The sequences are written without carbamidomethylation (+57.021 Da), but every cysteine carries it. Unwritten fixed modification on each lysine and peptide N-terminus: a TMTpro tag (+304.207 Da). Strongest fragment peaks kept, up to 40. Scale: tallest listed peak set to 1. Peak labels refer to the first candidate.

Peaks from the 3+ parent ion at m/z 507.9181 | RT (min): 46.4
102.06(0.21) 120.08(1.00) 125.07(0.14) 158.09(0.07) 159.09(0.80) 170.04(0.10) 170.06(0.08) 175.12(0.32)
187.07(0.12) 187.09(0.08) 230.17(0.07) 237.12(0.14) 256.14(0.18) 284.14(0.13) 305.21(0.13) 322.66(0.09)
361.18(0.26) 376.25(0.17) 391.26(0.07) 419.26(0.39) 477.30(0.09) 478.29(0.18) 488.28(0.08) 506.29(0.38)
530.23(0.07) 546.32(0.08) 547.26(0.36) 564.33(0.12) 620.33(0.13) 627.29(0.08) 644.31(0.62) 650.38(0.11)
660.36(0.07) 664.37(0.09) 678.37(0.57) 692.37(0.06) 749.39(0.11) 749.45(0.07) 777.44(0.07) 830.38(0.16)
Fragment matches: 102.06 Imm-E | 158.09 y1-NH3 | 159.09 Imm-W | 175.12 y1 | 187.07 internal-GE | 256.14 internal-PW-CO | 284.14 internal-PW | 305.21 whole tag | 322.66 y5^2+ | 361.18 y3 | 391.26 a1 | 419.26 b1 | 478.29 a2 | 488.28 b2-H2O | 506.29 b2 | 530.23 y4-NH3 | 547.26 y4 | 627.29 y5-NH3 | 644.31 y5 | 664.37 a3 | 692.37 b3 | 749.39 b4 | 830.38 y7
Shortlist:
* NSWGEPWGER (very high)
PTMs: only the fixed ones | Mass error: -0.5 ppm | Explained intensity: 61% | Bonds covered: 8 of 9 | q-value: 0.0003 | Source protein: Cathepsin Z (CTSZ, Q9UBR2)

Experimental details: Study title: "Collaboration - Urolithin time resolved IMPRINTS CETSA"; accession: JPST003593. Taxon: Homo sapiens. Conditions of this sample: strain: HEK293; material: cells; fraction: 8. Protein digestion was performed with trypsin. Recorded with HCD fragmentation (instrument: Q Exactive).